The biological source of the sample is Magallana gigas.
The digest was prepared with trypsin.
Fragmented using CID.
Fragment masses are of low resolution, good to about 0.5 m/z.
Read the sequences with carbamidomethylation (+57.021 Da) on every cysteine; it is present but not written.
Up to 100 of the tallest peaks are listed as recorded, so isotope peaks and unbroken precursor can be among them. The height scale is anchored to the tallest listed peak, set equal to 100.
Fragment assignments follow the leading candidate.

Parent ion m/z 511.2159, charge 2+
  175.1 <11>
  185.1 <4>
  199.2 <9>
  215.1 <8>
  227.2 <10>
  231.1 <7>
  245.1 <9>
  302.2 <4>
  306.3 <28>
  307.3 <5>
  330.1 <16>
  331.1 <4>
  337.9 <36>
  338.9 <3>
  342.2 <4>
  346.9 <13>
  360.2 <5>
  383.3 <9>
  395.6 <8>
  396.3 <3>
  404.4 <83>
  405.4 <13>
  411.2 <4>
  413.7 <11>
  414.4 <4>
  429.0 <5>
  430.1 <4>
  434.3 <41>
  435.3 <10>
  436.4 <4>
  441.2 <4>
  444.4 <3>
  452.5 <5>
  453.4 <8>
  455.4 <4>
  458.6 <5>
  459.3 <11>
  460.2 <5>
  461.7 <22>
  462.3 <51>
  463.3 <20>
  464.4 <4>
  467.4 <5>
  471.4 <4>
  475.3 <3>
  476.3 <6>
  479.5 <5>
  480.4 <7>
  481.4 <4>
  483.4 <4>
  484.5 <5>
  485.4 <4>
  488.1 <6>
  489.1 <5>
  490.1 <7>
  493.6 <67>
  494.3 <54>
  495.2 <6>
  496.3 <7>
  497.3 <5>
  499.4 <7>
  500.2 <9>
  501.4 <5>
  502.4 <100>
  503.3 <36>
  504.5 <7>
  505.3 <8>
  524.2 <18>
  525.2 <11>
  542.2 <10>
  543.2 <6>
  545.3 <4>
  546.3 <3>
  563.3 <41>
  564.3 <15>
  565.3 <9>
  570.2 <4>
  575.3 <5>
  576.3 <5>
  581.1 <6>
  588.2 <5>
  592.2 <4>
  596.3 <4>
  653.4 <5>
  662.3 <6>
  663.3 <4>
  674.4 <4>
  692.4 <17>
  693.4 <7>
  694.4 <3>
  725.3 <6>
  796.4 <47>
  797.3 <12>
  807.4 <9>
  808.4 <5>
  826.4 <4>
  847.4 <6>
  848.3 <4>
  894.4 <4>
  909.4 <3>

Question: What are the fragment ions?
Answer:
175.1  y_1 +R
306.3  y_2 +M
434.3  y_3 +K
563.3  y_4 +E
692.4  y_5 +E
346.9  y_5²⁺
807.4  y_6 +D
404.4  y_6²⁺
461.7  y_7²⁺ +D
215.1  b_2 +(+42.01)-GD
330.1  b_3 +D
459.3  b_4 +E
588.2  b_5 +E
847.4  b_7 +KM
545.3  y_4-H2O
674.4  y_5-H2O
441.2  b_4-H2O
570.2  b_5-H2O
302.2  a_3
502.4  prec-H2O²⁺
435.3  y_3+i
460.2  b_4+i
564.3  y_4+i
693.4  y_5+i
808.4  y_6+i
848.3  b_7+i

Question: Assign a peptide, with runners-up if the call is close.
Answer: (+42.01)-GDDEEKMR 0.99

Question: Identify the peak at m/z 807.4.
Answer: At m/z 807.4 the ion is y_6, which denotes the last 6 residues (DEEKMR), charge 1+.

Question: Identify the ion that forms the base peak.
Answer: m/z 502.4 is labelled prec-H2O²⁺, which refers to the whole peptide after loss of water.

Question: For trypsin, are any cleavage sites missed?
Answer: Missed sites: 1, after K6.

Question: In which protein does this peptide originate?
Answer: Uncharacterized protein (A0A8W8JQI7), residues 2 to 9 (not unique: other genes encoding it, 1).